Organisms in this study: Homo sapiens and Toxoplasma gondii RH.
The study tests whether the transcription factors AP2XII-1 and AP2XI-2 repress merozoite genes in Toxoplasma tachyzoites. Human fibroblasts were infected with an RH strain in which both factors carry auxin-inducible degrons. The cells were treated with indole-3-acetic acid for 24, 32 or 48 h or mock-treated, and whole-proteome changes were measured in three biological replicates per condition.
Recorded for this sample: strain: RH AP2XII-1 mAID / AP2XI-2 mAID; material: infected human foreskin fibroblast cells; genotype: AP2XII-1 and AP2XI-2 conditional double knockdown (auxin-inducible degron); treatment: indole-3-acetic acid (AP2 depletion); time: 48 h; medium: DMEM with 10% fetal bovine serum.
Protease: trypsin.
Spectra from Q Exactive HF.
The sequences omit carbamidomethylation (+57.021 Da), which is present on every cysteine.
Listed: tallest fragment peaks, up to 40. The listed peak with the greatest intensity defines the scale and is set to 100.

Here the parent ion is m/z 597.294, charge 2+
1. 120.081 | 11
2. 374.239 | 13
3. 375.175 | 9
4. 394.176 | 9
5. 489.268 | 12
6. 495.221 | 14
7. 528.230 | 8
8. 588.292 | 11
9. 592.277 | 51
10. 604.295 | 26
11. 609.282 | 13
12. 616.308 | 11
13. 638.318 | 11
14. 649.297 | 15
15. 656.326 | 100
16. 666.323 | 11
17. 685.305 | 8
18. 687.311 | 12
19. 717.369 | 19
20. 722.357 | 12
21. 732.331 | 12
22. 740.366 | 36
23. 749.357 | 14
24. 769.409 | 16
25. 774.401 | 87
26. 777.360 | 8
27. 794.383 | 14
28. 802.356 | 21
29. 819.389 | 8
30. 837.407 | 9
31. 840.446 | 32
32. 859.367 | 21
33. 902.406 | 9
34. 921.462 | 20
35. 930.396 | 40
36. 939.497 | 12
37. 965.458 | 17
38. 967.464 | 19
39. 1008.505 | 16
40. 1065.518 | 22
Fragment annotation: 374.239 -> y4, 489.268 -> y5 +D, 604.295 -> y6 +D, 717.369 -> y7 +L, 774.401 -> y8 +G, 921.462 -> y9 +F, 1008.505 -> y10 +S, 1065.518 -> y11 +G, 687.311 -> b7-H2O, 859.367 -> b9-H2O, 930.396 -> b10-H2O, 588.292 -> precursor-H2O 2+, 120.081 -> imm(F)
Interpretation: QGSFGLDDGAVK, very strong
Chemical formula: C51H80N14O19 | Calculated mass: 1192.5724 Da | Bonds covered: 8 of 11 | Source protein: fructose-bisphosphatase (BN1205_043910, B6KIC4) | Residues: 80-91 | Protein's organism: Toxoplasma gondii | Order not shown by the fragments: G9-K12